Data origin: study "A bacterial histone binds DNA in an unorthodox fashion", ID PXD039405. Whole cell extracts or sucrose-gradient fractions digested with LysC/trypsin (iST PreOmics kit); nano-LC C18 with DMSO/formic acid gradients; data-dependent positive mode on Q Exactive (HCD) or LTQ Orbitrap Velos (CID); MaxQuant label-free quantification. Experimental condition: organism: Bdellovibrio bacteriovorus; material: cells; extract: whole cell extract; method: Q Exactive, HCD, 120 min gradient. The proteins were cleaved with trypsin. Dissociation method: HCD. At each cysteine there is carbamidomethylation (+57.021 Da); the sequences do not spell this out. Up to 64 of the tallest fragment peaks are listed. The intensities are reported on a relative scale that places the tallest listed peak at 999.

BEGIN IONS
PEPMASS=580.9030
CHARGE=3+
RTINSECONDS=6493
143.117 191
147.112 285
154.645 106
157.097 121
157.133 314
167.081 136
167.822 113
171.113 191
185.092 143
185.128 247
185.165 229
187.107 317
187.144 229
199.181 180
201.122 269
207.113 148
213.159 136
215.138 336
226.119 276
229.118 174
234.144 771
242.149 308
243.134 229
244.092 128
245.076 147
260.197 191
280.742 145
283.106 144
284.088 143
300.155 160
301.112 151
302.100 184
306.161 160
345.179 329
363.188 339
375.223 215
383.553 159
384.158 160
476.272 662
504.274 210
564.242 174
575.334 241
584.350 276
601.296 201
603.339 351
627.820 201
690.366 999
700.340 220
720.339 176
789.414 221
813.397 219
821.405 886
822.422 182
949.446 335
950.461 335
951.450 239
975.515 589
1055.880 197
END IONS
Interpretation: DDEGNEMEMDVIESK (confidence 99%)
Modified residues: none | Formula: C68H109N17O32S2 | Calculated mass: 1739.6866 Da | Precursor error: +0.3 ppm | Matched intensity: 36% | Stretches of unproven order: D1-M7
Fragment assignments:
y1	147.11
y2	234.14
internal EGN-H2O	283.11
internal DEG-H2O	284.09
internal EGN	301.11
internal DEG	302.10
y3-H2O	345.18
y3	363.19
y4	476.27
y5	575.33
y6	690.37
y7	821.41
y8	950.46